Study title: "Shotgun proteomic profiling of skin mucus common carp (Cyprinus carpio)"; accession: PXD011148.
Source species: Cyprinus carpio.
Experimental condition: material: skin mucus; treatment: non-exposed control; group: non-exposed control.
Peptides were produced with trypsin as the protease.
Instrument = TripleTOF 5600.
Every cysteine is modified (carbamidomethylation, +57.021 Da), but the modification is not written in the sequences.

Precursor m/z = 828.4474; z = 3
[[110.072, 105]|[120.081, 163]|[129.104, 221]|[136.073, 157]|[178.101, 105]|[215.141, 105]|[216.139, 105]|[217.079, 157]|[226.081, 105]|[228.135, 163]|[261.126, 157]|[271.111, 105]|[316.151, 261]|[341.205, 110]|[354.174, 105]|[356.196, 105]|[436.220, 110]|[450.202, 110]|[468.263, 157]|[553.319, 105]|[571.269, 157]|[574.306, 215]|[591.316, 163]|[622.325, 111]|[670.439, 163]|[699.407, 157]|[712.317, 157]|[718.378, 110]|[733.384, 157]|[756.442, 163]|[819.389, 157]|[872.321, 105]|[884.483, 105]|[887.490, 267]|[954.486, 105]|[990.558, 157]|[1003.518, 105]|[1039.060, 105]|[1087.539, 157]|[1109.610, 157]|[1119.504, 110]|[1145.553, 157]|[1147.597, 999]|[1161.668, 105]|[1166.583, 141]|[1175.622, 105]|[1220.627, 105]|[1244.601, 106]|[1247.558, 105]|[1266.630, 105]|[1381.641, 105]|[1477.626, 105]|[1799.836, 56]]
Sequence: SEVLQPIQNLTIPYMGPISGGLR 90%
PTMs: none
Theoretical neutral mass: 2482.3254 Da
Intensity explained: 36%
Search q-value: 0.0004
Protein: Uncharacterized protein lgals4 isoform X3 (lgals4, A0A9R0BDJ3)
Location: 2096-2118
Taxon: Cyprinus carpio
Measured neutral mass: 2482.320 Da
Marked peaks:
699.407 → y7+
756.442 → y8+
887.490 → y9+
1147.597 → y11+
574.306 → y11++
217.079 → b2+
316.151 → b3+
341.205 → y7-H2O++
622.325 → y12-NH3++
228.135 → GGL internal
356.196 → IQN internal
136.073 → immonium Y